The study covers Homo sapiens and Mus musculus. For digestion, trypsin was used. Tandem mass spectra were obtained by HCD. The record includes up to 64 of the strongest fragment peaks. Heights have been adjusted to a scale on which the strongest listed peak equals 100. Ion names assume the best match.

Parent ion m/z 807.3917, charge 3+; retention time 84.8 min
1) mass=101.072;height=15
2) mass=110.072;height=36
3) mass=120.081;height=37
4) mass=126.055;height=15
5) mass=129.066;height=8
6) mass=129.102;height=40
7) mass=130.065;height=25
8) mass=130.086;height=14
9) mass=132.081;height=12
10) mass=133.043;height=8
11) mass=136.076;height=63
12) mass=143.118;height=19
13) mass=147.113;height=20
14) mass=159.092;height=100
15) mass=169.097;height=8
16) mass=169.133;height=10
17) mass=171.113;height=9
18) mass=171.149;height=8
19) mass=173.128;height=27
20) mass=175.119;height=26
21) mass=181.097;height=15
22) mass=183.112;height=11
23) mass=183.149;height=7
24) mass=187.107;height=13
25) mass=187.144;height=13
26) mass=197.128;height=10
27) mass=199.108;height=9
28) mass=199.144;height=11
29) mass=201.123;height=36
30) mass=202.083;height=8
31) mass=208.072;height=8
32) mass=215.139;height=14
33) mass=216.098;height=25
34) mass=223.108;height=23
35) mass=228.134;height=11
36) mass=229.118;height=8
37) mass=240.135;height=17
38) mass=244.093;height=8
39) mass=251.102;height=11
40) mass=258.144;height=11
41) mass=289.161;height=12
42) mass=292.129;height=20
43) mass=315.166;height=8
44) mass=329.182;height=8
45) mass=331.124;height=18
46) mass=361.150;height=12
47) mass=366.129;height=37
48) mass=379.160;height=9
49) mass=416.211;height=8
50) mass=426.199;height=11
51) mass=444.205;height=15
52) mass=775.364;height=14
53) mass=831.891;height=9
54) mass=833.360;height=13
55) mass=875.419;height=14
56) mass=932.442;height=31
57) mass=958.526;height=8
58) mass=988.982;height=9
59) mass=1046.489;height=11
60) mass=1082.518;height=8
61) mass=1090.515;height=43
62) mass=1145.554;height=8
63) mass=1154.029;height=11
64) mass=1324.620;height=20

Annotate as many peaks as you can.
{"y1 +R": 175.119, "y2 +N": 289.161, "y13++": 775.364, "y14++ +I": 831.891, "y15++ +S": 875.419, "y16++ +N": 932.442, "y17++ +I": 988.982, "y18++ +D": 1046.489, "y21++ +SGA": 1154.029, "b2 +IS": 201.123, "b3 +G": 258.144, "b4 +A": 329.182, "b5 +D": 444.205, "b2-H2O": 183.112, "b3-H2O": 240.135, "b5-H2O": 426.199, "a2": 173.128, "a5": 416.211, "int SGA": 216.098, "int GAD": 244.093, "int INS": 315.166, "int SGAD": 331.124, "int SIC[Carbamidomethyl]": 361.150, "immonium Q": 101.072, "immonium C(cam)": 133.043}

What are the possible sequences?
ISGADINSIC[Carbamidomethyl]QESGMLAVRENR 99%

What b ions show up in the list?
b2, b3, b4 and b5.

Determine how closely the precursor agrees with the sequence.
The theoretical m/z is 807.3934, which gives an error of -2.1 ppm.

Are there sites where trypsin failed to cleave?
The missed-cleavage count is 1, with no cut after R19.